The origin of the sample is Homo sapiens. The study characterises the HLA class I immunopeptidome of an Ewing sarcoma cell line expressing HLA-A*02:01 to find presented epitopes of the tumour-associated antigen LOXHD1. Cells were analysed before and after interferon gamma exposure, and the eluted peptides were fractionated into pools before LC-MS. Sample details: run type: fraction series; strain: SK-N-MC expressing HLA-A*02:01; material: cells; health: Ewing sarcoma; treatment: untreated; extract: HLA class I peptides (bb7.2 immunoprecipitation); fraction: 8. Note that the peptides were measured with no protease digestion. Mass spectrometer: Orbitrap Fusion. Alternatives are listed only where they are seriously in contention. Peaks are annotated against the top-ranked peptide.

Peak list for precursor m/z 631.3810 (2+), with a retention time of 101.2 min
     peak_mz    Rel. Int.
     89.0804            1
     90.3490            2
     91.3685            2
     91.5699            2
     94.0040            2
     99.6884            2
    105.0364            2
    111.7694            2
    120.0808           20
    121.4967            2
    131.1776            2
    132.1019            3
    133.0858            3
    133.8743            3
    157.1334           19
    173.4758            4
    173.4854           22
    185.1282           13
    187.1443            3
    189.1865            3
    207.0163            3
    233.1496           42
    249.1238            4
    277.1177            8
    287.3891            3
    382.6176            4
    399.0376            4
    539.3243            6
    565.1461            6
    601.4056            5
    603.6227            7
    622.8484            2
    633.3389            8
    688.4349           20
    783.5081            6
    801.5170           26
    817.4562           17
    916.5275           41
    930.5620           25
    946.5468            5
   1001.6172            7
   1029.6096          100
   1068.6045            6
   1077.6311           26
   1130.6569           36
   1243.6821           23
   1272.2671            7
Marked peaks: 1029.6096 is b9+, 233.1496 is y2+, 916.5275 is b8+, 1130.6569 is b10+, 801.5170 is y7+, 1077.6311 is y9+, 930.5620 is y8+, 688.4349 is y6+, 120.0808 is F immonium, 157.1334 is a2+, 817.4562 is b7+, 185.1282 is b2+, 277.1177 is internal FE, 1001.6172 is a9+, 783.5081 is y7-H2O+, 539.3243 is y9++, 601.4056 is y5+, 249.1238 is internal FE-CO, 132.1019 is y1+
What it could be:
* ALFELSRVITL | 0.99
Modified residues: none | Error: +2.6 ppm | Protein match: Tetratricopeptide repeat protein 13 (TTC13, Q8NBP0) | Order not shown by the fragments: A1-L2